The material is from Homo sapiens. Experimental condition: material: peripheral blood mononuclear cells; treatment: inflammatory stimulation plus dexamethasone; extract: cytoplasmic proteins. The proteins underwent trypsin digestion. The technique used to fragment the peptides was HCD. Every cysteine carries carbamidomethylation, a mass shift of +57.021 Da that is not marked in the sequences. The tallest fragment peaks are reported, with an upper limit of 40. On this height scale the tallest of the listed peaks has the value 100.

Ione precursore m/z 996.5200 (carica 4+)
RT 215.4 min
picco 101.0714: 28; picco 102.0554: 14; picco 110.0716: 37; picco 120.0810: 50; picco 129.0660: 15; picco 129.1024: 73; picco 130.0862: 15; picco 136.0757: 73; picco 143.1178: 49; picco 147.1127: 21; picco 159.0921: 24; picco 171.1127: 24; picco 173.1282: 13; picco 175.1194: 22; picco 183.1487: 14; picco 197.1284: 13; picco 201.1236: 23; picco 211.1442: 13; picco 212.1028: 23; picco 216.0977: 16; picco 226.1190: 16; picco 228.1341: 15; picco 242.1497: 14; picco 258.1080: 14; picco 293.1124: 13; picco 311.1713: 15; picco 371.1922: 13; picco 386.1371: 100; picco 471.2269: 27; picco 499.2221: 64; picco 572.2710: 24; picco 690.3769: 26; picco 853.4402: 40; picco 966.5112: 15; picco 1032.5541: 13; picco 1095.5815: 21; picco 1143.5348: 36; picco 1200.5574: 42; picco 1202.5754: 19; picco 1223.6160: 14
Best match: GITGVEDKESWHGKPLPKNMAEQIIQEIYSQIQSK selected as M+1, 0.55 or another sequence or form, 0.45
Peak assignments: y1+ at 147.1127, y6+ at 690.3769, y7+ at 853.4402, y8+ at 966.5112, y9+ at 1095.5815, y10+ at 1223.6160, b2+ at 171.1127, b11+ at 1202.5754, y1-H2O+ at 129.1024, y1-NH3+ at 130.0862, b4-H2O+ at 311.1713, a2+ at 143.1178, EQI internal at 371.1922, imm Q at 101.0714, imm E at 102.0554, imm H at 110.0716, imm Y at 136.0757, imm W at 159.0921